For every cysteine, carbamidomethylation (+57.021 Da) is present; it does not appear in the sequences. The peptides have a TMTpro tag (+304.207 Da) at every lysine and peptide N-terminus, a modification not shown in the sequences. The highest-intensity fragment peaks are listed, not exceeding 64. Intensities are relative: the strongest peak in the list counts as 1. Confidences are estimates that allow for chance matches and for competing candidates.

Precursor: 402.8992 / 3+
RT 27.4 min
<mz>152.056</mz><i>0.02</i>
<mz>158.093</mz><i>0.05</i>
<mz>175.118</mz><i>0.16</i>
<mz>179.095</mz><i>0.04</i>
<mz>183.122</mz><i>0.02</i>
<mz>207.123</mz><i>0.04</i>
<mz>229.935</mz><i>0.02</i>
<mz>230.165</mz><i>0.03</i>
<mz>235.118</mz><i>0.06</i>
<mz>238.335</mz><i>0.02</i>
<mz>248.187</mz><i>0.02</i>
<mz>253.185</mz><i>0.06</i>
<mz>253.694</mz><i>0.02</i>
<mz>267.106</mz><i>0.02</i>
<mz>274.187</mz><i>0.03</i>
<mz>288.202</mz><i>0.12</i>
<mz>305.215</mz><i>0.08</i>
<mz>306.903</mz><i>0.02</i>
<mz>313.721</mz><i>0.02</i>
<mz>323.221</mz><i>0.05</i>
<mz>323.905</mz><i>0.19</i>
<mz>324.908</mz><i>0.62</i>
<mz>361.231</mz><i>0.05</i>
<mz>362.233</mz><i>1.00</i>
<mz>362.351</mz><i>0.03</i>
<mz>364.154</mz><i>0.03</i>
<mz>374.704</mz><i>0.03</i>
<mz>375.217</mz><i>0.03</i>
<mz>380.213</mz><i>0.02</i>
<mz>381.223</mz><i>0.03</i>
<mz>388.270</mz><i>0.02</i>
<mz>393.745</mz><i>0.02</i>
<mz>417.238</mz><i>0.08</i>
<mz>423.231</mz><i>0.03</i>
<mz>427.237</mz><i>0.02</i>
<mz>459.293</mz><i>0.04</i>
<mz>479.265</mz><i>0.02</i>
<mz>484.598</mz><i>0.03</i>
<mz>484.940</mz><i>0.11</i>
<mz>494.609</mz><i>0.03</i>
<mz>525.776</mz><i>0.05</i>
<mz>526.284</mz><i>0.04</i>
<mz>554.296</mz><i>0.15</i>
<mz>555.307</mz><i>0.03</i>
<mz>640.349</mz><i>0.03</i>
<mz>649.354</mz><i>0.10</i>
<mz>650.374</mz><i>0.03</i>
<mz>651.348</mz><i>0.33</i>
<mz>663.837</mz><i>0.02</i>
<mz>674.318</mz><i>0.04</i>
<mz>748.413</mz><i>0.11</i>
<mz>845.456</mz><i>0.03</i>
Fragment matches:
y1 +R	175.118
y2 +L	288.202
y3 +E	417.238
y4 +H	554.296
y5 +P	651.348
y6 +P	748.413
y6++	374.704
y7 +P	845.456
y7++	423.231
b1 +G	362.233
b2 +P	459.293
y1-NH3	158.093
PH-CO internal	207.123
PH internal	235.118
HE internal	267.106
whole tag	305.215
ID: GPPPHELR
Posterior probability: 0.99
Other candidates: nothing close
Chemical formula: C48[13C]7H88N14[15N]2O14
Precursor mass error: -6.9 ppm
Bond coverage: 7 of 7
Neutral mass: 1205.676 Da
Order taken from the database: none

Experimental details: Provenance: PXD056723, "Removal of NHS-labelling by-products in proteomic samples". Organisms in this study: Homo sapiens and Bos taurus. Sample conditions: strain: Expi293; material: cell line tryptic peptides; treatment: Tris quench. Cleaved with trypsin. Spectra were acquired by HCD fragmentation; the instrument was Orbitrap Ascend.